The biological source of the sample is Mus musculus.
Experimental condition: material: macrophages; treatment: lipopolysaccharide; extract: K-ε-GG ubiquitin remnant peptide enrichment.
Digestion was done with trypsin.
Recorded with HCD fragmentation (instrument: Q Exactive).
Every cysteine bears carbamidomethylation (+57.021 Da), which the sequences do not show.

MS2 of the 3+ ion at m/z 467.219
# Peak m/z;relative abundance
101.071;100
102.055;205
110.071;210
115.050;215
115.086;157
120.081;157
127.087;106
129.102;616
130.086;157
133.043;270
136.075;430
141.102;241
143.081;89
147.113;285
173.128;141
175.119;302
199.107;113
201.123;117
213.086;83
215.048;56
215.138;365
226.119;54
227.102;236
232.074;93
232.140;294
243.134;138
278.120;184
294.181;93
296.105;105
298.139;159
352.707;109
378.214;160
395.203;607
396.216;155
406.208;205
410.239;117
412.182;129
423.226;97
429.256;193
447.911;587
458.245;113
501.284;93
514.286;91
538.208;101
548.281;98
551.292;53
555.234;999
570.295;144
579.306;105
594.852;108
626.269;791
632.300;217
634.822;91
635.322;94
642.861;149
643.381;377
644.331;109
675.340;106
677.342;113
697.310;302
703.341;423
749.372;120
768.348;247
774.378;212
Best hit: K(gg)YPEAAACYGR
Confidence in the match: 0.99
Not ruled out: nothing close
Bonds covered: 8 of 10
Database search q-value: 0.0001
Protein's organism: Mus musculus
Precursor neutral mass: 1398.635 Da
Stretches of unproven order: K1-Y2, P3-E4
Fragment matches:
ion	m/z
y4	555.23
y5	626.27
y3	395.20
Y immonium	136.08
b5	703.34
y1	175.12
y6	697.31
y2	232.14
C(cam) immonium	133.04
y7	768.35
PE internal	227.10
b4	632.30
b6	774.38
E immonium	102.06
b2	406.21
y4²⁺	278.12
a2	378.21
PEA internal	298.14
AA-CO internal	115.09
PE-CO internal	199.11
y4-NH3	538.21
AC internal	232.07
AA internal	143.08